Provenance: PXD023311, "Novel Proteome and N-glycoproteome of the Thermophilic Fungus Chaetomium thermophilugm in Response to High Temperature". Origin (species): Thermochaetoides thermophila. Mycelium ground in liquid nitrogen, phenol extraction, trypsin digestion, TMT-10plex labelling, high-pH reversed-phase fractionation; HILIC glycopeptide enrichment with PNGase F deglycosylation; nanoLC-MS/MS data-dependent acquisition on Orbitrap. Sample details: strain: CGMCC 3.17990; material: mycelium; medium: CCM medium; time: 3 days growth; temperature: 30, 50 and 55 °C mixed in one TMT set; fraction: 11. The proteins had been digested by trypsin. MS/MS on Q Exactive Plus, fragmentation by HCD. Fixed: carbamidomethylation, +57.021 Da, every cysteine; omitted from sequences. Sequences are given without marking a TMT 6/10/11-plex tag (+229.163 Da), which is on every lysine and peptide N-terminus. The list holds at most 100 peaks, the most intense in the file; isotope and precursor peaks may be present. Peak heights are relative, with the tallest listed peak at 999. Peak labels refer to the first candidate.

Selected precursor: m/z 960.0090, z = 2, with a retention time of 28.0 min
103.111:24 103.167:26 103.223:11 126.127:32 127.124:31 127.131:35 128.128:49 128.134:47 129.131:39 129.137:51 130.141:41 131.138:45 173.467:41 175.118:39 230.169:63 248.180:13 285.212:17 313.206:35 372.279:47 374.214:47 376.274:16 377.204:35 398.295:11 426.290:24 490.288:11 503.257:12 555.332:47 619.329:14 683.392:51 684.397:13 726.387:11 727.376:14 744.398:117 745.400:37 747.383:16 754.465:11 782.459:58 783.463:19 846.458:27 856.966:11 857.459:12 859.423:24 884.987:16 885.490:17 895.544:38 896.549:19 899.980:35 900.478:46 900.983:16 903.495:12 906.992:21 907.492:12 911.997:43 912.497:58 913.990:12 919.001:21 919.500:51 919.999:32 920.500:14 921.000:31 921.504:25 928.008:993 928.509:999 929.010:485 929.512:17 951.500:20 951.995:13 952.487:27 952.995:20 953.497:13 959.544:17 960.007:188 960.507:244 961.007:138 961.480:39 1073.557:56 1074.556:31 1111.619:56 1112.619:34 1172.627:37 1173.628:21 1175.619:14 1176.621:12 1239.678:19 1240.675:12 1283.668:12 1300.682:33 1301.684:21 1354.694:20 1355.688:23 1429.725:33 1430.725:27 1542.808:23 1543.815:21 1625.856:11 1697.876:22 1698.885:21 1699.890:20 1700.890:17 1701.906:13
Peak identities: 175.118 = y1 +R; 374.214 = y3 +AQ; 503.257 = y4 +E; 744.398 = y6 +QI; 859.423 = y7 +D; 1073.557 = y9 +IT; 1172.627 = y10 +V; 1300.682 = y11 +Q; 1429.725 = y12 +E; 1542.808 = y13 +I; 377.204 = b1 +M[Oxidation]; 490.288 = b2 +I; 619.329 = b3 +E; 747.383 = b4 +Q; 846.458 = b5 +V; 1175.619 = b8 +ITD; 726.387 = y6-H2O; 727.376 = y6-NH3; 426.290 = b2-CH4SO; 555.332 = b3-CH4SO; 683.392 = b4-CH4SO; 782.459 = b5-CH4SO; 895.544 = b6-CH4SO; 1111.619 = b8-CH4SO; 1239.678 = b9-CH4SO; 928.008 = precursor-CH4SO++; 951.500 = precursor-NH3++; 960.007 = precursor++; 230.169 = cleaved tag; 126.127 = reporter; 127.124 = reporter; 127.131 = reporter; 128.128 = reporter; 128.134 = reporter; 129.131 = reporter; 129.137 = reporter; 130.141 = reporter; 131.138 = reporter; 684.397 = b4-CH4SO M+1; 745.400 = y6 M+1; 783.463 = b5-CH4SO M+1; 896.549 = b6-CH4SO M+1; 928.509 = precursor-CH4SO++ M+1; 929.010 = precursor-CH4SO++ M+2; 929.512 = precursor-CH4SO++ M+3; 951.995 = precursor-NH3++ M+1; 960.507 = precursor++ M+1; 961.007 = precursor++ M+2; 1074.556 = y9 M+1; 1112.619 = b8-CH4SO M+1; 1173.628 = y10 M+1; 1176.621 = b8 M+1; 1240.675 = b9-CH4SO M+1; 1301.684 = y11 M+1; 1430.725 = y12 M+1; 1543.815 = y13 M+1
First choice: M[Oxidation]IEQVITDQIEAQR, almost certain, 99%
Modified residues: oxidation on M1
Elemental formula: C78[13C]4H140N21[15N]O28S
Calculated monoisotopic mass: 1918.0033 Da
Precursor error: +0.1 ppm
Explained intensity: 82%
Protein: UDP-glucose 4-epimerase (CTHT_0037640, G0S804)
Taxon: Chaetomium thermophilum
Neutral mass: 1918.003 Da
Stretches of unproven order: I6-T7, Q9-I10, A12-Q13